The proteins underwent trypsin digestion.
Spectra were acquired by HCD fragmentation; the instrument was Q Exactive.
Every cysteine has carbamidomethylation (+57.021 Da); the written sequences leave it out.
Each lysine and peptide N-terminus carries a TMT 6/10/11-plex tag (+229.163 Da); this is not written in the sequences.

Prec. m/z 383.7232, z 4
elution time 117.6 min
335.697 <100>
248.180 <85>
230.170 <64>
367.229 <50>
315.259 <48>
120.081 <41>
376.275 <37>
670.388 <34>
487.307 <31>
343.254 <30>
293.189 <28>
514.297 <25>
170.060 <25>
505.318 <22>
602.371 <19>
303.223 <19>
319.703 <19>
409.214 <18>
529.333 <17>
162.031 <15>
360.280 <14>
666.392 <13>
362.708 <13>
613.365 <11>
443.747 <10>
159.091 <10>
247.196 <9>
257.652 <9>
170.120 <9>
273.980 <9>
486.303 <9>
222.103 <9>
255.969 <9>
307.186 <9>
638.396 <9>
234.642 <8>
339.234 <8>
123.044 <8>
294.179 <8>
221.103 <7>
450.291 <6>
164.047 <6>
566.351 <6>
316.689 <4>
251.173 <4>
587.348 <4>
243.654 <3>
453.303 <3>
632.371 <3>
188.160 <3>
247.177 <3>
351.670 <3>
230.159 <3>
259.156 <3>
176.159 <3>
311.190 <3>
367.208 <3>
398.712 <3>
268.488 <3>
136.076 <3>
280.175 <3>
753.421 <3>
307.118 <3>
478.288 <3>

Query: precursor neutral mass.
Taking the proton mass 1.00728 off the m/z and then multiplying by 4 gives 1530.864 Da.

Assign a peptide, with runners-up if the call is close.
- HFVGM(ox)LPEK (prob. 99%)

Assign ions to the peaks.
376.28 [y1], 505.32 [y2], 602.37 [y3], 367.23 [b1], 514.30 [b2], 257.65 [b2(2+)], 613.37 [b3], 307.19 [b3(2+)], 670.39 [b4], 335.70 [b4(2+)], 409.21 [b5(2+)], 487.31 [y2-18], 753.42 [b5-64], 339.23 [a1], 486.30 [a2], 120.08 [imm. F], 230.17 [whole tag]